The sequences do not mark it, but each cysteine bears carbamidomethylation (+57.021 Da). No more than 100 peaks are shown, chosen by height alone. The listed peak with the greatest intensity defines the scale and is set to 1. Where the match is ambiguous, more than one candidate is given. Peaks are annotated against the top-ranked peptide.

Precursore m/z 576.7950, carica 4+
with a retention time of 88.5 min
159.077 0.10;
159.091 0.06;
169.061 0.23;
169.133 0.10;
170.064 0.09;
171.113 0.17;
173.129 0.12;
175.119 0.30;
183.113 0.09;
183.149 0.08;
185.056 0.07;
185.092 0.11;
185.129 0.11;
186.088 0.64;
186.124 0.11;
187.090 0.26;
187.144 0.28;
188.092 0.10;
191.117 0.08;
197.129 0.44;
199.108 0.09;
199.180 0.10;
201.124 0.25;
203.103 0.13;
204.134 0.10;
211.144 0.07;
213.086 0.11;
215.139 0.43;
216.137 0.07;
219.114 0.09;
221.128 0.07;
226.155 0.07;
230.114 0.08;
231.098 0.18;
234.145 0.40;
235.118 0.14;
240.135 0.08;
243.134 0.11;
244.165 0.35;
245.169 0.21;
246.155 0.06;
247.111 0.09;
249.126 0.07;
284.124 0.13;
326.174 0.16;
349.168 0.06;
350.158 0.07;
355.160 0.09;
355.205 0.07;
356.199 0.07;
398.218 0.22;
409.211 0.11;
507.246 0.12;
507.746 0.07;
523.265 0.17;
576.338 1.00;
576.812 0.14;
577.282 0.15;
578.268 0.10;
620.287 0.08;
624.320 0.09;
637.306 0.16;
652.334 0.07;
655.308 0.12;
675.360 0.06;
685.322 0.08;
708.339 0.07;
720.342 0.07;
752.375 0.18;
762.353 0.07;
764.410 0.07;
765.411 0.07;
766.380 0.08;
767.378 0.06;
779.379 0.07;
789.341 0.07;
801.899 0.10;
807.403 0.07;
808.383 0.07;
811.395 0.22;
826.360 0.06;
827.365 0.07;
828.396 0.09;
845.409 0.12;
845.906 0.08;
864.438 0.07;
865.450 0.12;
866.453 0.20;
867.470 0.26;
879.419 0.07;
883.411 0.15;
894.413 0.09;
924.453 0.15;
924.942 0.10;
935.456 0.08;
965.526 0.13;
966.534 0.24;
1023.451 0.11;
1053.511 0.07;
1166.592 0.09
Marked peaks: 234.15 [y2 +SK] | 349.17 [y3 +D] | 811.40 [y7] | 1053.51 [y9 +EL] | 1166.59 [y10 +I] | 652.33 [y11++ +H] | 801.90 [y15++] | 845.41 [y16++ +S] | 924.45 [y18++ +GT] | 215.14 [b2 +IT] | 864.44 [b17++] | 216.14 [y2-H2O] | 197.13 [b2-H2O] | 326.17 [b3-H2O] | 187.14 [a2] | 845.91 [y16++ M+1]
Best candidate: ITEIGTSGGNAHIELPHEVDSK, probability 99%
Mods: none
Formula: C98H158N28O36
Monoisotopic mass: 2303.1394 Da
Matched intensity: 20%
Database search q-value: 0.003
Source protein: Transmembrane protein 131 homolog (tmem-131, Q18264)
Taxon: Caenorhabditis elegans

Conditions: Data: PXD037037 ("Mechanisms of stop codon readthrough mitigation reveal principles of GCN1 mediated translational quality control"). Species in the dataset: Caenorhabditis elegans and Homo sapiens. Digestion of the proteins employed trypsin. The spectra come from Q Exactive HF, and fragmentation was by HCD.